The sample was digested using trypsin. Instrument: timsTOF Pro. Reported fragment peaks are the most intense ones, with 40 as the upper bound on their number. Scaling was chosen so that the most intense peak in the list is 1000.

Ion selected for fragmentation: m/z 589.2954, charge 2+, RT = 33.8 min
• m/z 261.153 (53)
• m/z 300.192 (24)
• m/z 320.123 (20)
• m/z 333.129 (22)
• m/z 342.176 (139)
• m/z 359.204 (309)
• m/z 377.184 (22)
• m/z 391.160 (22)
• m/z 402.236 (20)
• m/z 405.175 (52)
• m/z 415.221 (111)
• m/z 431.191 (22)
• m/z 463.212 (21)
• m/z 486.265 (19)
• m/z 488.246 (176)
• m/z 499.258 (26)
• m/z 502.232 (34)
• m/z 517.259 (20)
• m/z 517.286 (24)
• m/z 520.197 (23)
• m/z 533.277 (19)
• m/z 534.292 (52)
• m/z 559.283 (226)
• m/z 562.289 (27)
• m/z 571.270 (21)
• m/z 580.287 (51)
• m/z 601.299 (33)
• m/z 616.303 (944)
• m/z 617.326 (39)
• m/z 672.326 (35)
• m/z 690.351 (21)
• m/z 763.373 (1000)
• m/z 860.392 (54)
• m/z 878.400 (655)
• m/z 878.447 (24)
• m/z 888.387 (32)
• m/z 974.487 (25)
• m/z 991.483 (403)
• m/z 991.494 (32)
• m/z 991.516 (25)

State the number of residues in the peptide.
Residues: 11.

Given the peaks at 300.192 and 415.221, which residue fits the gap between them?
Gap: 115.029 | Match: aspartate (D) | Residue mass: 115.027

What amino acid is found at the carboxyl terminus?
Residue: arginine (R).

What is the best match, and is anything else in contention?
SVLDFGAEPSR
Probability correct: 0.99

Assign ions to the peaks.
763.373 -> y(7) | 616.303 -> y(6) | 878.400 -> y(8) | 991.483 -> y(9) | 359.204 -> y(3) | 559.283 -> y(5) | 488.246 -> y(4) | 342.176 -> y(3)-NH3 | 415.221 -> b(4) | 860.392 -> y(8)-H2O | 534.292 -> a(5) | 405.175 -> FGAE internal | 580.287 -> precursor-H2O++ | 601.299 -> b(6)-H2O | 562.289 -> b(5) | 300.192 -> b(3) | 391.160 -> DFGA internal | 431.191 -> y(8)-NH3++ | 690.351 -> b(7) | 320.123 -> DFG internal

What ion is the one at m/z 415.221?
At m/z 415.221 the ion is b(4), which denotes the first 4 residues (SVLD), charge 1+.